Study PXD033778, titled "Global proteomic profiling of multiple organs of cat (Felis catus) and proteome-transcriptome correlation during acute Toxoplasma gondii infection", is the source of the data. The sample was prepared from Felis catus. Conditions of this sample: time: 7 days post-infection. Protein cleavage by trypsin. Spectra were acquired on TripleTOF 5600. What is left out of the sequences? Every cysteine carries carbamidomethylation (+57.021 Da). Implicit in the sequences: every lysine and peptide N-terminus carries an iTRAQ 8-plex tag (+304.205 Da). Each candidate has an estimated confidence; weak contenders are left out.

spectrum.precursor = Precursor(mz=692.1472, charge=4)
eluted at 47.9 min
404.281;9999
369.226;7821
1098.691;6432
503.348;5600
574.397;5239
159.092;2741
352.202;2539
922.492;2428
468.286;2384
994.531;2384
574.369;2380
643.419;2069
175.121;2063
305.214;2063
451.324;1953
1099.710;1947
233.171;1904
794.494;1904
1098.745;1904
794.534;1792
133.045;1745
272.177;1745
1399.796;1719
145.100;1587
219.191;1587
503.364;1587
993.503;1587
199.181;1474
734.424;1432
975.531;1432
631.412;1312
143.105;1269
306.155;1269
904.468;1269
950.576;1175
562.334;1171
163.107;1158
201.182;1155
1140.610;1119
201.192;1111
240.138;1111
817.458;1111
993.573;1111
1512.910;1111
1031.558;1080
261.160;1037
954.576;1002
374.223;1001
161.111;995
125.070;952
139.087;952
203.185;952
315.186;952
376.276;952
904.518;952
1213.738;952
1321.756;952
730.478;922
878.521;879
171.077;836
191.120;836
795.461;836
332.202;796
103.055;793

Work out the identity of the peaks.
b1 = 404.281 | y3 = 369.226 | y7 = 1098.691 | b2 = 503.348 | b3 = 574.397 | Imm-W = 159.092 | y3-NH3 = 352.202 | b6 = 922.492 | y4 = 468.286 | y1 = 175.121 | whole tag = 305.214 | Imm-C(cam) = 133.045 | y2 = 272.177 | y9 = 1399.796 | b4 = 734.424 | b7-H2O = 975.531 | internal-PTK = 631.412 | b8 = 1140.610 | b5-H2O = 817.458 | y10 = 1512.910 | internal-FL = 261.160 | y8 = 1213.738 | internal-PTKV = 730.478 | y12-NH3²⁺ = 878.521

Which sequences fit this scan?
1. VVACTSAFLLWDPTKVPPR: confident

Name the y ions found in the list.
y1, y2, y3, y4, y7, y8, y9 and y10.